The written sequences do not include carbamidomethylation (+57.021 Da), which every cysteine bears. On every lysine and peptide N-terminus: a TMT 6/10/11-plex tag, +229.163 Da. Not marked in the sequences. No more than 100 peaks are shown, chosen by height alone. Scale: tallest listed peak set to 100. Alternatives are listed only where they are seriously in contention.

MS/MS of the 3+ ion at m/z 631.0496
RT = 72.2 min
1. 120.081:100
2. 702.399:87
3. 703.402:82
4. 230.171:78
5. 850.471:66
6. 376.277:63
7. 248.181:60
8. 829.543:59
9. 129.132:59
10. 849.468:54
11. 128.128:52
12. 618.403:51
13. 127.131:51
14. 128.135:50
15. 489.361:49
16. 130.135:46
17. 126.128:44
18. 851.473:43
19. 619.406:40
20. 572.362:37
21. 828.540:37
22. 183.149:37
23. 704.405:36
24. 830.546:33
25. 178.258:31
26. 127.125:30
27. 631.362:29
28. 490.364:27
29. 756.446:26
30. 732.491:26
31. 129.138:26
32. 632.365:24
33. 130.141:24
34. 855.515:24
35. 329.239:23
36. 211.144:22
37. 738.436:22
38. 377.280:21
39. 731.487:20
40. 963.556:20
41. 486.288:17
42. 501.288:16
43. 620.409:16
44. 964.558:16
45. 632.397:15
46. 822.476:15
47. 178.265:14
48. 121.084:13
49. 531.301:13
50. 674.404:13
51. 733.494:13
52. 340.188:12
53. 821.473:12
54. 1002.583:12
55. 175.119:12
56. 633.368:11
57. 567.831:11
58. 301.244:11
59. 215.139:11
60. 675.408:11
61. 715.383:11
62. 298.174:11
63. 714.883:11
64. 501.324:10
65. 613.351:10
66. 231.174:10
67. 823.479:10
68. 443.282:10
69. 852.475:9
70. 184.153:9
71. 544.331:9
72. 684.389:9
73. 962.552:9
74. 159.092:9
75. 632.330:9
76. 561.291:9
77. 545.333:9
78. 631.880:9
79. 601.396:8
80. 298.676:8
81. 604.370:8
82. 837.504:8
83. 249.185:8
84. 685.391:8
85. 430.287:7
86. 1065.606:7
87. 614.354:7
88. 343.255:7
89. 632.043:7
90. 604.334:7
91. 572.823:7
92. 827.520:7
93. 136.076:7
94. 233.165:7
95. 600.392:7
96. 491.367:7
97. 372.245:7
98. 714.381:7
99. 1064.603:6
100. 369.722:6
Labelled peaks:
376.277	y1 +K
489.361	y2 +L
618.403	y3 +E
731.487	y4 +L
828.540	y5 +P
674.404	y10^2
329.239	b1 +V
443.282	b2 +N
544.331	b3 +T
702.399	b5 +SA
849.468	b6 +F
962.552	b7 +L
600.392	y3-18
613.351	b4-18
684.389	b5-18
301.244	a1
821.473	a6
340.188	int(PLE)
120.081	imm. F
230.171	tag ion
126.128	tag reporter
127.125	tag reporter
127.131	tag reporter
128.128	tag reporter
128.135	tag reporter
129.132	tag reporter
129.138	tag reporter
130.135	tag reporter
130.141	tag reporter
121.084	imm. F 13C
231.174	tag ion 13C
377.280	y1 13C
490.364	y2 13C
491.367	y2 13C2
614.354	b4-18 13C
619.406	y3 13C
620.409	y3 13C2
685.391	b5-18 13C
Suggested sequence: VNTSAFLTPLELK, probability 99%
Theoretical neutral mass: 1890.1232 Da
Explained intensity: 52%
Measured neutral mass: 1890.127 Da
Order not fixed by the main ion series: S4-A5

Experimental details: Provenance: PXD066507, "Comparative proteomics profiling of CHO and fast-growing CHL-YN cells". Species: Cricetulus griseus. Peptides were produced with trypsin as the protease. Note that the data were acquired on Orbitrap Fusion Lumos with HCD fragmentation.